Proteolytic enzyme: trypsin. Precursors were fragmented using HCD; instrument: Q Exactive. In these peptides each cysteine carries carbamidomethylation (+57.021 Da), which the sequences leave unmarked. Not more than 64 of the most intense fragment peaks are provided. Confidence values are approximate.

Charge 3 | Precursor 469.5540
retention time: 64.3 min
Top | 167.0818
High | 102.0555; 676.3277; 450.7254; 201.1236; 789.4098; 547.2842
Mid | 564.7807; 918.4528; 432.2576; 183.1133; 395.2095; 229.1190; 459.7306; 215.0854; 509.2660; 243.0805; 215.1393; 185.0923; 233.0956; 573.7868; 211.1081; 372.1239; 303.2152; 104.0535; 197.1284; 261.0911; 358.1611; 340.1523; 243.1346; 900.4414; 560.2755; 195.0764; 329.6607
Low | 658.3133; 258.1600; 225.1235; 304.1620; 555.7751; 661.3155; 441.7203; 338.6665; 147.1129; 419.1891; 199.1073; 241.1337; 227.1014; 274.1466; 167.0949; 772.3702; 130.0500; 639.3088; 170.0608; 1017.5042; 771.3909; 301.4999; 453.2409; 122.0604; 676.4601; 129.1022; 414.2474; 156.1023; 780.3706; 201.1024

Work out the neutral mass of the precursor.
It is 1405.640 Da, since (m/z − 1.00728) × 3 gives that value.

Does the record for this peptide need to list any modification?
No, none.

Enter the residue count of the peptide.
Residue count: 11.

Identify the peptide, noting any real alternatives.
EMEVELEDERK, 99%

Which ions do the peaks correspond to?
102.06: a1; 104.05: imm(M); 129.10: y1-H2O; 147.11: y1; 201.12: EV-CO internal; 211.11: EV-H2O internal; 215.14: EL-CO internal; 225.12: EL-H2O internal; 229.12: EV internal; 233.10: a2; 243.08: b2-H2O; 243.13: EL internal; 261.09: b2; 274.15: y4²⁺; 303.22: y2; 329.66: y5-H2O²⁺; 338.67: y5²⁺; 340.15: EVE-H2O internal; 358.16: EVE internal; 372.12: b3-H2O; 395.21: y6²⁺; 414.25: y3-H2O; 432.26: y3; 450.73: y7-H2O²⁺; 459.73: y7²⁺; 509.27: y8²⁺; 547.28: y4; 564.78: y9-H2O²⁺; 573.79: y9²⁺; 639.31: y10²⁺; 658.31: y5-H2O; 676.33: y5; 789.41: y6; 900.44: y7-H2O; 918.45: y7

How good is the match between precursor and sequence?
Calculated m/z: 469.5538; error: +0.5 ppm.

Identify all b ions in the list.
b2.